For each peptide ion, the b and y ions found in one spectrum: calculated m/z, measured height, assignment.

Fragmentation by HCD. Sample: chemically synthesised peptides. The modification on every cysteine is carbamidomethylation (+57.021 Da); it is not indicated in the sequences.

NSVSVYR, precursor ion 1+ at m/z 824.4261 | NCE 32
175.119 → 1.000 "y1", 202.082 → 0.412 "b2", 301.151 → 0.600 "b3", 338.182 → 0.259 "y2",
388.183 → 0.518 "b4", 437.251 → 0.094 "y3", 524.283 → 0.118 "y4"

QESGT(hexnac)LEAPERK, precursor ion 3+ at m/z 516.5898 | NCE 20
147.113 → 0.020 "y1", 258.108 → 0.440 "b2", 265.158 → 0.040 "y4++", 300.677 → 0.270 "y5++",
303.214 → 0.250 "y2", 345.140 → 0.070 "b3", 421.740 → 0.080 "y7++", 529.309 → 0.460 "y4",
600.346 → 0.350 "y5", 602.314 → 0.040 "y9++", 645.830 → 1.000 "y10++", 710.352 → 0.150 "y11++",
729.389 → 0.170 "y6", 842.473 → 0.090 "y7"

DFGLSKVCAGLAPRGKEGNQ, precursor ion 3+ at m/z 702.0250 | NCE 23
147.076 → 0.429 "y1", 263.103 → 0.102 "b2", 320.124 → 0.408 "b3", 433.208 → 0.122 "b4",
443.230 → 0.061 "y8++", 520.240 → 0.061 "b5", 599.320 → 0.061 "y12++", 648.335 → 0.041 "b6",
679.336 → 0.326 "y13++", 728.870 → 0.490 "y14++", 747.404 → 0.061 "b7", 792.917 → 0.286 "y15++",
829.446 → 0.082 "b16++", 836.433 → 1.000 "y16++", 885.454 → 0.143 "y8", 892.975 → 0.061 "y17++",
893.967 → 0.082 "b17++", 921.486 → 0.326 "y18++", 922.478 → 0.143 "b18++", 979.499 → 0.326 "b19++",
1035.493 → 0.082 "b10"

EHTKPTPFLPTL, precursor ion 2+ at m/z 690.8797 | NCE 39
132.102 → 0.070 "y1", 233.150 → 0.690 "y2", 267.109 → 0.730 "b2", 330.202 → 1.000 "y3",
368.156 → 0.230 "b3", 396.206 → 0.030 "b7++", 443.286 → 0.050 "y4", 469.740 → 0.010 "b8++",
496.251 → 0.060 "b4", 593.304 → 0.030 "b5", 694.352 → 0.060 "b6", 791.405 → 0.030 "b7",
938.473 → 0.050 "b8", 1051.557 → 0.080 "b9"

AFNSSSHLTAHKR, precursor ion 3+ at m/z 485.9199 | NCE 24
175.119 → 0.030 "y1", 219.113 → 0.160 "b2", 333.156 → 0.020 "b3", 431.754 → 0.010 "y7++",
475.270 → 0.020 "y8++", 518.786 → 0.110 "y9++", 562.302 → 0.250 "y10++", 577.273 → 0.030 "b11++",
612.358 → 0.020 "y5", 619.323 → 1.000 "y11++", 641.320 → 0.020 "b12++", 692.858 → 0.080 "y12++",
725.442 → 0.020 "y6"

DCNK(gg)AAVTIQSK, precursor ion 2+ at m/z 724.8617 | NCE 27
147.113 → 0.120 "y1", 234.145 → 0.360 "y2", 276.065 → 0.140 "b2", 362.203 → 0.350 "y3",
475.287 → 0.220 "y4", 576.335 → 0.690 "y5", 587.333 → 0.200 "y10++", 632.246 → 0.290 "b4",
667.348 → 0.310 "y11++", 675.404 → 0.240 "y6", 703.283 → 0.230 "b5", 746.441 → 0.720 "y7",
774.320 → 0.090 "b6", 817.478 → 1.000 "y8", 873.388 → 0.280 "b7", 974.436 → 0.120 "b8",
1059.616 → 0.170 "y9", 1087.520 → 0.120 "b9", 1173.659 → 0.180 "y10", 1215.579 → 0.080 "b10"